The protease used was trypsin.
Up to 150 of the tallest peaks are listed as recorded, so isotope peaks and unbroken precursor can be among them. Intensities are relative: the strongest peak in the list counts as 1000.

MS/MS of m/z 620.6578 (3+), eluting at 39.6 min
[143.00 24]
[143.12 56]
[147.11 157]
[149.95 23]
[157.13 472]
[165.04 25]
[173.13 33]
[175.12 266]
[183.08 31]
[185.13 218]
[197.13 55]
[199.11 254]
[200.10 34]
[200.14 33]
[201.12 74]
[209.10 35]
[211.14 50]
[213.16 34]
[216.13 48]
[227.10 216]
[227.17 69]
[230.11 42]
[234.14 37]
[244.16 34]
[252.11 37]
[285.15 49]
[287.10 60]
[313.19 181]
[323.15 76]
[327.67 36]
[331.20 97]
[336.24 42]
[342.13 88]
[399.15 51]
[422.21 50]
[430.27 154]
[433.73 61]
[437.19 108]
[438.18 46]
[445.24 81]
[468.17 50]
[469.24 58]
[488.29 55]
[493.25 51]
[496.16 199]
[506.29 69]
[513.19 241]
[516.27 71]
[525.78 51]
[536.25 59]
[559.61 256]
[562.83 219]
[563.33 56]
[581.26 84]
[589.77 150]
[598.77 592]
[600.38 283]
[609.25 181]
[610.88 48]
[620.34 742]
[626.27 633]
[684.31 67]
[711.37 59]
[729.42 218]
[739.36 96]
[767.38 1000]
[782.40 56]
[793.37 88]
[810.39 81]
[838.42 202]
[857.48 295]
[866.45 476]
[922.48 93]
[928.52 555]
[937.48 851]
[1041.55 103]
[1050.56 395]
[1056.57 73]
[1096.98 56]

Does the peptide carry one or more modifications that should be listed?
No, none to report.

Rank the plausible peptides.
- ALPEDGNLLAVGGHANPSK (0.99)

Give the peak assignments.
y1: 147.11
a2: 157.13
b2: 185.13
y2-H2O: 216.13
y2: 234.14
int GGH: 252.11
int GNL: 285.15
int DGN: 287.10
y3-H2O: 313.19
int HAN: 323.15
y3: 331.20
int PED: 342.13
int PEDG: 399.15
y9(2+): 433.73
y4: 445.24
y10(2+): 469.24
int PEDGN: 513.19
y5: 516.27
y11(2+): 525.78
int PEDGNL: 626.27
y8: 767.38
a8: 782.40
b8-NH3: 793.37
b8: 810.39
y17(2+): 838.42
y9: 866.45
y10: 937.48
y11: 1050.56

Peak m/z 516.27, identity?
The peak at m/z 516.27 is y5: the last 5 residues (ANPSK), charge 1+.

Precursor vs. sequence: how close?
The m/z should be 620.6585 in theory, so the error is -1.2 ppm.

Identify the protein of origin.
A_IG002N01.4 protein (A_IG002N01.4, O04604), residues 763 to 781; the same sequence is also encoded elsewhere (other genes: 6).